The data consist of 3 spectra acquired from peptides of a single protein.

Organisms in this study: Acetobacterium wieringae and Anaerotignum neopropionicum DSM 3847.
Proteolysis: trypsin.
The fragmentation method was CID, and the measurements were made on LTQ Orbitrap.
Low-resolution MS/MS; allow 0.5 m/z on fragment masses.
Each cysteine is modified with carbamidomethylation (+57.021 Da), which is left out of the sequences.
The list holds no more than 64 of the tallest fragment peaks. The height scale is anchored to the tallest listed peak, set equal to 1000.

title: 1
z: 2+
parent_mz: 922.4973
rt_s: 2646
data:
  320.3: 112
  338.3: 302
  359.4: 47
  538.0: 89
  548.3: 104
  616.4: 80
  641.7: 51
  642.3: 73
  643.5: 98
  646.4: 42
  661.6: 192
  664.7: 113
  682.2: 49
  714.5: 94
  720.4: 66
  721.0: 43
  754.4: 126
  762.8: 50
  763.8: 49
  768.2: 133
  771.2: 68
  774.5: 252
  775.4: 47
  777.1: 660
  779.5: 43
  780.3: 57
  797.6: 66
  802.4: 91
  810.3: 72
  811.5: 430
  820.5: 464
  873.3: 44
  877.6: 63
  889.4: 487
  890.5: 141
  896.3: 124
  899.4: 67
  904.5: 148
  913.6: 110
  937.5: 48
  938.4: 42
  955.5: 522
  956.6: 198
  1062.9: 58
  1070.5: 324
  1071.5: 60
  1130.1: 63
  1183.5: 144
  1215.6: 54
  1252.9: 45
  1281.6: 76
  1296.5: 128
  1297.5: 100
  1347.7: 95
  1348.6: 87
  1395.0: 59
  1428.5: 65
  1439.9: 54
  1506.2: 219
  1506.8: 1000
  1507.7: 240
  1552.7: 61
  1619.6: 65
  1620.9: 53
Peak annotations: y9 = 955.5, y10 +D = 1070.5, y11 +I = 1183.5, y12 +I = 1296.5, y14 +PI = 1506.8, b3 +SHL = 338.3, b5 +PI = 548.3, b6 +I = 661.6, b7 +I = 774.5, b8 +D = 889.4, b12 = 1281.6, b14 +TG = 1439.9, b14 2+ = 720.4, b15 2+ +L = 777.1, b16 2+ +S = 820.5, y9-H2O = 937.5, b3-H2O = 320.3, b6-H2O = 643.5, b16-H2O 2+ = 811.5, y7-NH3 or y14 2+ = 754.4, parent-H2O 2+ = 913.6, b7 isotope = 775.4, b8 isotope = 890.5, y9 isotope = 956.6, y10 isotope = 1071.5, y12 isotope = 1297.5, y14 isotope = 1507.7
Interpretation: SHLPIIIDPSHATGLSW
ID confidence: 90%

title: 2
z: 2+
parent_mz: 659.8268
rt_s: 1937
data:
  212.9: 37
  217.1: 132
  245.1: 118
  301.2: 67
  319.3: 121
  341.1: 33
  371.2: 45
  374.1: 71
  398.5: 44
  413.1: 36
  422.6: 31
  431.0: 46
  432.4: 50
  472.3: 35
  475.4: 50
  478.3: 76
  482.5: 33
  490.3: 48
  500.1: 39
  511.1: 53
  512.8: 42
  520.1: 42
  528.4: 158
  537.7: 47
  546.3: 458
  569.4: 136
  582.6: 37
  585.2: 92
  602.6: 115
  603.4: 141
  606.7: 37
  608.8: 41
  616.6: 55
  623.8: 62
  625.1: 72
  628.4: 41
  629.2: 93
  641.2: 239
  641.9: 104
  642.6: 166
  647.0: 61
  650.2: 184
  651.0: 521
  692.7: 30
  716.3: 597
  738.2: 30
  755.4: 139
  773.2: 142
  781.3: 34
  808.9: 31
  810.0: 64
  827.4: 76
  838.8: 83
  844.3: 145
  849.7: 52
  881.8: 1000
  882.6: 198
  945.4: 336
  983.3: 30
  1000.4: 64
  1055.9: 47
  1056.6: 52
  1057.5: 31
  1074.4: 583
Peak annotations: y2 +HY = 319.3, y4 +NI = 546.3, y6 +GL = 716.3, y7 +Q = 844.3, y8 +T = 945.4, y9 +E = 1074.4, b2 +MI = 245.1, b3 +E = 374.1, b5 +TQ = 603.4, b7 +GL = 773.2, b9 +NI = 1000.4, b10 2+ +H = 569.4, y4-H2O = 528.4, y7-NH3 = 827.4, b5-H2O = 585.2, b7-H2O = 755.4, a2 = 217.1, parent-H2O 2+ = 651.0
Interpretation: MIETQGLNIHY
ID confidence: 99%

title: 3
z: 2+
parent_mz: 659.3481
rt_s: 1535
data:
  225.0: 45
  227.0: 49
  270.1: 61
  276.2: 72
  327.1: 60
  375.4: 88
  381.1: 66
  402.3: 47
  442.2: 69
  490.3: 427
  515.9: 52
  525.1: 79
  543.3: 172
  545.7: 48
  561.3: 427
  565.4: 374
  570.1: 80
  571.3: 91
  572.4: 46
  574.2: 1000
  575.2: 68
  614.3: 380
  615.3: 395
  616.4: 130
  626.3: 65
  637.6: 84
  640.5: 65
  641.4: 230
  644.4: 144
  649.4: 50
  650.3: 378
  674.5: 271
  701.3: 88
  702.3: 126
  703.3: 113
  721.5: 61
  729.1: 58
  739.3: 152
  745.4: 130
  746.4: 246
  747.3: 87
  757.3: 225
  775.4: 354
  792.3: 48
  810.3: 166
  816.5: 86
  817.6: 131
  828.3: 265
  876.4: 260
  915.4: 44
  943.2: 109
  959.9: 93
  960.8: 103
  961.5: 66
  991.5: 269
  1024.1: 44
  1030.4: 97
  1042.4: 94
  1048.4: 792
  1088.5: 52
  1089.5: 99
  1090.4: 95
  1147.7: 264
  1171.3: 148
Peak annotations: y2 +EK = 276.2, y3 +V = 375.4, y4 +D = 490.3, y5 +A = 561.3, y6 +L = 674.5, y7 +T = 775.4, y8 +T = 876.4, y9 +D = 991.5, y10 +G = 1048.4, y11 +V = 1147.7, y11 2+ = 574.2, b3 +GIV = 270.1, b4 +G = 327.1, b5 +D = 442.2, b6 +T = 543.3, b7 +T = 644.4, b8 +L = 757.3, b9 +A = 828.3, b11 +DV = 1042.4, y10-H2O 2+ = 515.9, y11-H2O 2+ = 565.4, b7-H2O = 626.3, b8-H2O = 739.3, b9-H2O = 810.3, a10 = 915.4, parent-H2O 2+ = 650.3
Interpretation: GIVGDTTLADVEK
ID confidence: 99%

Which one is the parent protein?
3-deoxy-7-phosphoheptulonate synthase (aroF, A0A1F2PIE3, Acetobacterium wieringae).

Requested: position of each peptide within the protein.
MIETQGLNIHY (20-30), GIVGDTTLADVEK (40-52), SHLPIIIDPSHATGLSW (261-277).

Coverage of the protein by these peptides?
12% of the sequence (41 out of 336 residues).